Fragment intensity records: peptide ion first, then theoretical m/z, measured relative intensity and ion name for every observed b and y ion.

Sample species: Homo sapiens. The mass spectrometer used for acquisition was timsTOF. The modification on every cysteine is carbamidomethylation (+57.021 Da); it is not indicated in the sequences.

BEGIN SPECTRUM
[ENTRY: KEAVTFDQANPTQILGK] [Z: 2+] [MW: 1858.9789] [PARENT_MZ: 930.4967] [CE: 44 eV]
M/Z        rel_int    ion
317.22     69         y3
329.18     72         b3
428.25     100        b4
430.30     94         y4
529.30     91         b5
558.36     94         y5
676.37     93         b6
756.46     90         y7
791.39     40         b7
870.50     100        y8
919.45     35         b8
941.54     9          y9
990.49     37         b9
1069.60    24         y10
1104.53    43         b10
1184.63    49         y11
1302.63    28         b12
1430.69    60         b13
1432.74    37         y13
END SPECTRUM

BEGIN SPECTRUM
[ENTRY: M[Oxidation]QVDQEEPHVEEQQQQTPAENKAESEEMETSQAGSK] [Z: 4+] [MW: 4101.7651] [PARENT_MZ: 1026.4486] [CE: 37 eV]
M/Z        rel_int    ion
276.10     38         b2
490.20     23         b4
598.76     100        y11^2
618.26     9          b5
678.34     78         y7
747.30     16         b6
876.34     27         b7
1011.95    38         y19^2
1126.50    19         y21^2
1412.58    28         y13
END SPECTRUM

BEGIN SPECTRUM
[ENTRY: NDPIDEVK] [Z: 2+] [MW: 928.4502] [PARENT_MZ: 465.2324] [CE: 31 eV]
M/Z        rel_int    ion
327.13     100        b3
375.22     69         y3
440.21     71         b4
490.25     55         y4
555.24     68         b5
684.28     69         b6
END SPECTRUM

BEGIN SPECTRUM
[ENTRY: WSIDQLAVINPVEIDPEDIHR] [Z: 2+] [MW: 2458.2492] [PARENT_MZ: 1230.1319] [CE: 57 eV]
M/Z        rel_int    ion
540.29     48         y4
766.38     100        y6
1026.56    47         b9
1140.60    56         b10
1222.61    60         y10
1319.66    24         y11
1336.73    10         b12
END SPECTRUM

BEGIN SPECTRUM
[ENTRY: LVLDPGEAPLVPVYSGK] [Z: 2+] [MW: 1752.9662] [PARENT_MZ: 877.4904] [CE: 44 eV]
M/Z        rel_int    ion
213.16     29         b2
291.17     76         y3
326.24     48         b3
441.27     55         b4
454.23     56         y4
538.32     40         b5
553.30     29         y5
595.34     32         b6
650.35     100        y6
724.39     5          b7
749.42     52         y7
795.42     74         b8
862.50     30         y8
892.48     23         b9
959.56     90         y9
1005.56    31         b10
1030.59    26         y10
1104.63    13         b11
1159.64    5          y11
1201.68    25         b12
1216.66    7          y12
1300.75    15         b13
1313.71    17         y13
1428.74    12         y14
1541.82    32         y15
END SPECTRUM